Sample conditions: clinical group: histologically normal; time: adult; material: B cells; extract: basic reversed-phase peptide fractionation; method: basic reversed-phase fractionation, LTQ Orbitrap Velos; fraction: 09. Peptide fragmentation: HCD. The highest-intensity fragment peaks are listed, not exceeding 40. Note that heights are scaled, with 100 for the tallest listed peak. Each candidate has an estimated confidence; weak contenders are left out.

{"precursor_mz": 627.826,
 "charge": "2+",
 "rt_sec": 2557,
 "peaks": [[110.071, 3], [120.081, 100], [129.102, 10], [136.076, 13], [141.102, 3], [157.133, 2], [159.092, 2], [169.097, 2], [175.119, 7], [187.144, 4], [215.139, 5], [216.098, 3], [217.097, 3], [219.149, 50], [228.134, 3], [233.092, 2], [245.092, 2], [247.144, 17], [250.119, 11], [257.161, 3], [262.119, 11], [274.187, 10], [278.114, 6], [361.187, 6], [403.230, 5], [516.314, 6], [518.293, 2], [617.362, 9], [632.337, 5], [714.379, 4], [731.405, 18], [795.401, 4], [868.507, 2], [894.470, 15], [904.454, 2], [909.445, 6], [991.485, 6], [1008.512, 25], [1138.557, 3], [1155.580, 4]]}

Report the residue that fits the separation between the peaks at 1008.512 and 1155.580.
The step is 147.068; phenylalanine (F) has residue mass 147.068 and matches it.

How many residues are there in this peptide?
10 residues in total.

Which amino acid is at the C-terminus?
V (valine).

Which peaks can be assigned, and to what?
274.19  y2 +RV
403.23  y3 +E
516.31  y4 +L
617.36  y5 +T
731.41  y6 +N
894.47  y7 +Y
1008.51  y8 +N
1155.58  y9 +F
247.14  b2 +VF
361.19  b3 +N
257.16  y2-NH3
714.38  y6-NH3
991.49  y8-NH3
1138.56  y9-NH3
219.15  a2
187.14  int(TL-CO)
215.14  int(TL)
216.10  int(NT)
250.12  int(NY-CO)
262.12  int(FN)
278.11  int(NY)
120.08  imm. F
136.08  imm. Y

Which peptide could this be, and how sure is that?
VFNYNTLERV
Assignment confidence: almost certain, 99%

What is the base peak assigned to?
It is imm. F at m/z 120.081: the immonium ion of phenylalanine.

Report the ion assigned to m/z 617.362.
The signal at m/z 617.362 is annotated y5: the last 5 residues (TLERV), charge 1+.

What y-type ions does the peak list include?
y2, y3, y4, y5, y6, y7, y8 and y9.

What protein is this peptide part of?
Coatomer subunit beta' (COPB2, P35606), residues 83 to 92.